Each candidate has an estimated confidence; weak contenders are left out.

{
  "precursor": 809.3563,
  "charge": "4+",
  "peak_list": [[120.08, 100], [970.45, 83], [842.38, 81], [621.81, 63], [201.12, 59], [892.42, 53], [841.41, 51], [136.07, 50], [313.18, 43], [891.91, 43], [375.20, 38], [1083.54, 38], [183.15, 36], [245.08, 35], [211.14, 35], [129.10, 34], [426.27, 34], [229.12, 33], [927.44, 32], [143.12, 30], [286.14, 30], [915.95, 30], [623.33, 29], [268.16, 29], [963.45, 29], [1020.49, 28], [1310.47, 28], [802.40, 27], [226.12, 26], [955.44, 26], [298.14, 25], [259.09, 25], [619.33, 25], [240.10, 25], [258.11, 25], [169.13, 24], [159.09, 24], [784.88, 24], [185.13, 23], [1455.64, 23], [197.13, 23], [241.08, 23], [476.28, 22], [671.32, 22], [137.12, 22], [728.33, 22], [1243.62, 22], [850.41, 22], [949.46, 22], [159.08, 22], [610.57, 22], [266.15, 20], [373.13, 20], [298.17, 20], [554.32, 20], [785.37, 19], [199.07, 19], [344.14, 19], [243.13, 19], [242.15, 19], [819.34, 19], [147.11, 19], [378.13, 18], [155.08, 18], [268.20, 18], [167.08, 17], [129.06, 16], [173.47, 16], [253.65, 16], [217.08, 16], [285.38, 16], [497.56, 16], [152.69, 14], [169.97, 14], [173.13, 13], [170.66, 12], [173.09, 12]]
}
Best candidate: AALGLQDS[+79.9663]DDEDAAVDIDEQIESMFNSKK (confidence 99%)
Modifications: phosphorylation on S8
Chemical formula: C131H209N34O57PS
Bonds covered: 16 of 28
Protein: Probable ATP-dependent RNA helicase DDX46 (DDX46, Q7L014)
Location: 797-825
Measured neutral mass: 3233.396 Da
Identified fragments:
m/z 120.08: immonium F
m/z 129.10: y1-H2O
m/z 147.11: y1
m/z 242.15: internal ALG
m/z 258.11: internal DAA
m/z 286.14: internal AVD
m/z 313.18: b4
m/z 344.14: internal DID
m/z 373.13: internal DEQ
m/z 426.27: b5
m/z 476.28: y4
m/z 554.32: b6
m/z 623.33: y5
m/z 728.33: y12++
m/z 784.88: y13++
m/z 785.37: y13++ iso1
m/z 819.34: b8-NH3
m/z 841.41: y7
m/z 842.38: y14++
m/z 891.91: y15++
m/z 892.42: y15++ iso1
m/z 927.44: y16++
m/z 970.45: y8
m/z 1020.49: y18++
m/z 1083.54: y9
m/z 1310.47: b12
m/z 1455.64: y12

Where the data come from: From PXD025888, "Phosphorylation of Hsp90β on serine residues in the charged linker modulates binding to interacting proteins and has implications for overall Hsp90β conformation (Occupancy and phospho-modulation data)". Organism of origin: Homo sapiens. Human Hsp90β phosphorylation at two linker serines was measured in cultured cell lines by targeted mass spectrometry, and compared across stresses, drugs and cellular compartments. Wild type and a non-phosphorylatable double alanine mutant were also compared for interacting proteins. The peptides were measured on Orbitrap Fusion.